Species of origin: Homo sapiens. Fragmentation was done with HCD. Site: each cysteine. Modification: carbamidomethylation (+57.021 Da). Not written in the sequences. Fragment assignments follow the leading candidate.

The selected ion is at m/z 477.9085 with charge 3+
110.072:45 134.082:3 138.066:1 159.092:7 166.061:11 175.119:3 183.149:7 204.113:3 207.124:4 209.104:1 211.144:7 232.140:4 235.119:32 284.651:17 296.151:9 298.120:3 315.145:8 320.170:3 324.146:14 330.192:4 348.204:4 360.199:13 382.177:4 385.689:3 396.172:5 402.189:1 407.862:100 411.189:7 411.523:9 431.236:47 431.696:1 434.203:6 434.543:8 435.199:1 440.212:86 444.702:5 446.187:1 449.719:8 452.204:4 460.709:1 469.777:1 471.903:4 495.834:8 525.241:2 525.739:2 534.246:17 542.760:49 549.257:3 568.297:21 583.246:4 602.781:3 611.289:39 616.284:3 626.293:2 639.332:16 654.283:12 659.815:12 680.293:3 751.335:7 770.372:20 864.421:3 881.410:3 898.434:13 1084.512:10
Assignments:
y1 +R: 175.119
y2 +G: 232.140
y3 +Q: 360.199
y4 +A: 431.236
y5 +H: 568.297
y5²⁺: 284.651
y6 +A: 639.332
y6²⁺: 320.170
y7 +M: 770.372
y7²⁺: 385.689
y8 +Q: 898.434
y8²⁺: 449.719
y9 +W: 1084.512
y9²⁺: 542.760
y10²⁺ +H: 611.289
y10³⁺: 407.862
y11²⁺ +P: 659.815
y11³⁺: 440.212
b2 +IP: 211.144
b3 +H: 348.204
b7: 864.421
y8-NH3: 881.410
y9-NH3²⁺: 534.246
y10-NH3²⁺: 602.781
b3-H2O: 330.192
a2: 183.149
p-H2O³⁺: 471.903
int PH-CO: 207.124
int AH: 209.104
int PH: 235.119
int HW-CO: 296.151
int WQ: 315.145
int HW: 324.146
int WQM: 446.187
int HWQ: 452.204
int PHWQ: 549.257
int HWQM: 583.246
int PHWQM: 680.293
int PHWQMA: 751.335
immonium H: 110.072
immonium W: 159.092
Leading candidate: IPHWQMAHAQGR
Confidence: 0.99
Modified residues: none; Chemical formula: C63H94N22O15S; Calculated mass: 1430.6990 Da; Precursor mass error: +3.3 ppm; Matched intensity: 86%; Bonds covered: 11 of 11; Source protein: Apoptosis-inducing factor 3 (AIFM3, Q96NN9); Protein's organism: Homo sapiens; Precursor neutral mass: 1430.704 Da; Stretches of unproven order: none